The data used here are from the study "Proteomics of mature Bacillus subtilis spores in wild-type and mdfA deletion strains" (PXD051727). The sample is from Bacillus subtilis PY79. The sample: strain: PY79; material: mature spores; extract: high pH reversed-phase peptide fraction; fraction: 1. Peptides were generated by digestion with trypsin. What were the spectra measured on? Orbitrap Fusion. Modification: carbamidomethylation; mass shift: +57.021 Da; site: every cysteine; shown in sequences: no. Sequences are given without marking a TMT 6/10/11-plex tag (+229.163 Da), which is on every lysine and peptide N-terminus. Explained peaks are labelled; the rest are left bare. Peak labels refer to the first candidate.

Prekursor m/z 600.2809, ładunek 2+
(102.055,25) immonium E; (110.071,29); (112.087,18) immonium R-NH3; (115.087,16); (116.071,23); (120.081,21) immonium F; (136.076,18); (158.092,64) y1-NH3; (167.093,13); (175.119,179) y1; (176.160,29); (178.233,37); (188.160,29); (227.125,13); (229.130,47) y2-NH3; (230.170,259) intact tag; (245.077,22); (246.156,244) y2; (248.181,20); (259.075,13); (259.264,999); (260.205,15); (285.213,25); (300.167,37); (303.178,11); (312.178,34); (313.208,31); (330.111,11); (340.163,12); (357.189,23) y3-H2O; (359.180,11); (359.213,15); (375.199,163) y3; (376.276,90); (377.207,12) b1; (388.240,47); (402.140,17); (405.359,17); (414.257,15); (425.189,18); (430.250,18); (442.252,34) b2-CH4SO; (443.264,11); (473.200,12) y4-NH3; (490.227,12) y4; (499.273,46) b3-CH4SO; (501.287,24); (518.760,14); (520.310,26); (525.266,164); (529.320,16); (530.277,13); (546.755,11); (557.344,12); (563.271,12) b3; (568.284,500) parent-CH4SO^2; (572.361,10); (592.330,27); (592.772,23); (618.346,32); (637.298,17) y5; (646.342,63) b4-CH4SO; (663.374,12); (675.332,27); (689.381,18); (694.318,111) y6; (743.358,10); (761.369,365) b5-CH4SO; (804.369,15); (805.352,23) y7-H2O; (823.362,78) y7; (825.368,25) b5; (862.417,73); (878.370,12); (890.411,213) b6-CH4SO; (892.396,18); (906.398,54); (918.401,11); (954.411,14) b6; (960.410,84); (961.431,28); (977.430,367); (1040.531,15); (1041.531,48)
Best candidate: M[+15.9949]EGFDEAR
Assignment confidence: 0.99
PTMs: oxidation on M1; Elemental formula: C47[13C]4H79N12[15N]O18S; Calculated mass: 1198.5491 Da; Intensity explained: 47%; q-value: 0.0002; Source protein: Ribosomal silencing factor RsfS (rsfS, P54457); Residues: 69-76; Organism: Bacillus subtilis; Measured neutral mass: 1198.547 Da; Order not shown by the fragments: none